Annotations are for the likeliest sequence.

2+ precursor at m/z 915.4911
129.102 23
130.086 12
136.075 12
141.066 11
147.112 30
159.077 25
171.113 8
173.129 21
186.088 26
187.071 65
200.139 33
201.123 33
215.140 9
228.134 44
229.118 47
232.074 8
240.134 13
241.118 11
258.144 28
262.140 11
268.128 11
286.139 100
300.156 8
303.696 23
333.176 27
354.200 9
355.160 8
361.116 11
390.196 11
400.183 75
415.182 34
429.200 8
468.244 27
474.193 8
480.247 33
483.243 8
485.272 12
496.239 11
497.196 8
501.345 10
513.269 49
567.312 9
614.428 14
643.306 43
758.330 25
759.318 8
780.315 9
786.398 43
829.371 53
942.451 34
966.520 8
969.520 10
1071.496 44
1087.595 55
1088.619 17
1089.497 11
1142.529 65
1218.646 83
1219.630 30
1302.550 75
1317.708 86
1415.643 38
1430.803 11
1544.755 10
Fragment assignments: y1 = 147.112, y4 = 501.345, y5 = 614.428, y9 = 1087.595, y10 = 1218.646, y11 = 1317.708, y12 = 1430.803, b3 = 286.139, b4 = 400.183, b5 = 513.269, y1-H2O = 129.102, y1-NH3 = 130.086, y8-NH3 = 969.520, y8-NH3²⁺ = 485.272, b3-H2O = 268.128, b5-NH3 = 496.239, a3 = 258.144
Likeliest peptide: DGLNIVMTQEDLQLLK
Assignment confidence: high
Modified residues: none; Elemental formula: C79H136N20O27S; Theoretical neutral mass: 1828.9605 Da; Explained intensity: 36%; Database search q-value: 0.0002; Protein's organism: Streptococcus mutans; Measured neutral mass: 1828.968 Da
Probably co-isolated: GEVELC(+57.02)AEIADYFADK/2 at m/z 915.41, with b2 = 187.071, y2 = 262.140, y3 = 333.176, b4 = 415.182, y4 = 480.247, y5 = 643.306, y7 = 829.371, y9 = 1071.496

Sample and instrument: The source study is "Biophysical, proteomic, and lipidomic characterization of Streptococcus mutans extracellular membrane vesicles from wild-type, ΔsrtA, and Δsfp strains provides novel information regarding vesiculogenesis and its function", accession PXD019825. Organism(s): Streptococcus mutans serotype C. Recorded for this sample: material: cytoplasmic membrane; medium: Terleckyj defined medium; genotype: sfp deletion. Enzyme: trypsin. Acquisition instrument: Q Exactive HF.